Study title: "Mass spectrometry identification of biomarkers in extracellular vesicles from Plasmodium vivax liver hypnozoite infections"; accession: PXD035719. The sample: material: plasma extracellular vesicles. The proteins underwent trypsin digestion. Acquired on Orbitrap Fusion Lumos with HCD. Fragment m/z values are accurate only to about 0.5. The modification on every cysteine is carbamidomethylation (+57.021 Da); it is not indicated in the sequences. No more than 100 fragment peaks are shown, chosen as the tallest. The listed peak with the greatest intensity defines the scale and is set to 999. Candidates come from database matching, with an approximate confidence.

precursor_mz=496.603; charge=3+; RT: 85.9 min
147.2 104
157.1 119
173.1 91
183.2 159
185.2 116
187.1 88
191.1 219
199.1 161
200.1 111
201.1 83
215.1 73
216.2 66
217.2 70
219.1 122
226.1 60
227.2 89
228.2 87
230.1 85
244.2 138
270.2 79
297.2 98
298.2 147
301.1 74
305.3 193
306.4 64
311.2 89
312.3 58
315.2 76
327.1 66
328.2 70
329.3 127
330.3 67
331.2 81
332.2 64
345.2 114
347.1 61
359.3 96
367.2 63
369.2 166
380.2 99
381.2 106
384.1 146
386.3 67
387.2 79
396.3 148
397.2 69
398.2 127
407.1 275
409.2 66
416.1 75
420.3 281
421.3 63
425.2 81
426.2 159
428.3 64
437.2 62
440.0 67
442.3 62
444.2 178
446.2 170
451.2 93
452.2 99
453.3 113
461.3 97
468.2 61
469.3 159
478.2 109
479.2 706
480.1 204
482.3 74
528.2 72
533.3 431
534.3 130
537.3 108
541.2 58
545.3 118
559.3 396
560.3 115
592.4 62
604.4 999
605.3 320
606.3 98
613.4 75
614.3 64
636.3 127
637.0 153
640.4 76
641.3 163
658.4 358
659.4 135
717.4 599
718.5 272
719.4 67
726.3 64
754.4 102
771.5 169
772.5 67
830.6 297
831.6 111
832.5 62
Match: ITDNDVLIAIDSAK
How sure: 0.99
PTMs: none
Explained intensity: 44%
Interpreted peaks:
147.2 y1
305.3 y3
420.3 y4
533.3 y5
604.4 y6
717.4 y7
359.3 y7^2
830.6 y8
215.1 b2
444.2 b4
559.3 b5
658.4 b6
771.5 b7
386.3 b7^2
478.2 b9^2
592.4 b11^2
426.2 b4-18
541.2 b5-18
640.4 b6-18
641.3 b6-17
421.3 y4 iso1
534.3 y5 iso1
560.3 b5 iso1
605.3 y6 iso1
659.4 b6 iso1
718.5 y7 iso1
772.5 b7 iso1
831.6 y8 iso1